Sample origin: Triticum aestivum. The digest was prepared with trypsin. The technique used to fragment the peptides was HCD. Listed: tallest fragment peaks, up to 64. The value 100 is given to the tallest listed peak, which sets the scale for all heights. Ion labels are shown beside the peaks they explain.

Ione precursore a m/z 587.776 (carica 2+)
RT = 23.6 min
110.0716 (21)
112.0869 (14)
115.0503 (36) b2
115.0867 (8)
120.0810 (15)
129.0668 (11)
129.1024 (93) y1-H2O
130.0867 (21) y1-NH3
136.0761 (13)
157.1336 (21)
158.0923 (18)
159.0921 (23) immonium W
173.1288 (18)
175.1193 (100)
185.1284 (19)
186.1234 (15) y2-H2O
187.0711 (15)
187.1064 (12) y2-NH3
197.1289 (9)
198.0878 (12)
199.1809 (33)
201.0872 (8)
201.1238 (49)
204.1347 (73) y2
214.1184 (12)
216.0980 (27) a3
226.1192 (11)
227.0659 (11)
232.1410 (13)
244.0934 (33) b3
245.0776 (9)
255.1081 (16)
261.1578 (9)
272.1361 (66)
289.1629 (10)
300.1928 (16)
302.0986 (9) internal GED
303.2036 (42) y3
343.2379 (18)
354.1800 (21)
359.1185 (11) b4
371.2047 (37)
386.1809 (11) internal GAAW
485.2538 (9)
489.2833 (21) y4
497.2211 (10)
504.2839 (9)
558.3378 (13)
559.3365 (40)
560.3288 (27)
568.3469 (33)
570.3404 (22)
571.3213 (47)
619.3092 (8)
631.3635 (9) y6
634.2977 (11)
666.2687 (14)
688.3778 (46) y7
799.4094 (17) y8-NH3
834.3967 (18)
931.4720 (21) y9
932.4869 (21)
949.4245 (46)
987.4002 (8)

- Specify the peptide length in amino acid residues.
  It has 12 residues.

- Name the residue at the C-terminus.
  Lysine, written K.

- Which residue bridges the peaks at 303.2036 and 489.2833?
  The spacing of 186.0797 matches tryptophan (W), whose residue mass is 186.0793.

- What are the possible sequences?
  GGEDQGAAWVGK
P(correct): 99%

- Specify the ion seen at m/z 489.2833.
  m/z 489.2833 is y4: the last 4 residues (WVGK), charge 1+.

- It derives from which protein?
  asparagine--tRNA ligase (LOC123044818, A0A3B6C4Q0), residues 71 to 82; number of other genes with the same peptide: 2.

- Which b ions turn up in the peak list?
  b2, b3 and b4.

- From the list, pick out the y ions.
  y2, y3, y4, y6, y7 and y9.